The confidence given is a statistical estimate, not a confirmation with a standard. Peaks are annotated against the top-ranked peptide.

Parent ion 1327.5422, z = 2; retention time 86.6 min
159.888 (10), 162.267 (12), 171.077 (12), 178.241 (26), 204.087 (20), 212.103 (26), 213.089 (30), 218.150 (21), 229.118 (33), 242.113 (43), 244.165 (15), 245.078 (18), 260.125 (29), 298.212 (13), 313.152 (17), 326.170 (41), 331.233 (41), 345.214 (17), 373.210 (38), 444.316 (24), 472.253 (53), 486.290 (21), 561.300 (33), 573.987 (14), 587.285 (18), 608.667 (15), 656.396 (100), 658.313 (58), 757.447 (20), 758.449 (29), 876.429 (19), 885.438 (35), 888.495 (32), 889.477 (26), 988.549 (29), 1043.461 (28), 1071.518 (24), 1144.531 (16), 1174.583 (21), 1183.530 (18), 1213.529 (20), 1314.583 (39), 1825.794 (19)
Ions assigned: b2-H2O (171.077), b3-H2O (242.113), b3 (260.125), int(ALL) (298.212), a4 (345.214), b4 (373.210), y4 (472.253), b5 (486.290), y5 (587.285), y6 (658.313), y8 (885.438), y9 (1071.518), y11 (1314.583)
ID: TSALLFS[Phospho]S[Phospho]DEEDQWNIADSHTK, probability 0.90
Mods: phosphorylation on S7 and phosphorylation on S8; Elemental formula: C107H162N28O47P2; Calculated mass: 2653.0622 Da; Error: +2.9 ppm; Organism: Mus musculus; Measured neutral mass: 2653.070 Da

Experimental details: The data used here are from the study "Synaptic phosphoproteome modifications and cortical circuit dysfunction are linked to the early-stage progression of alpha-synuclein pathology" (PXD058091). Sample from Mus musculus. Recorded for this sample: strain: C57; material: sensorimotor cortex homogenate; treatment: alpha-synuclein preformed fibrils; time: 3 months post-injection; extract: phosphopeptide enrichment (PolyMAC). Enzymatic digestion was performed using trypsin. The instrument in this experiment was Orbitrap Fusion Lumos; ions were fragmented by HCD.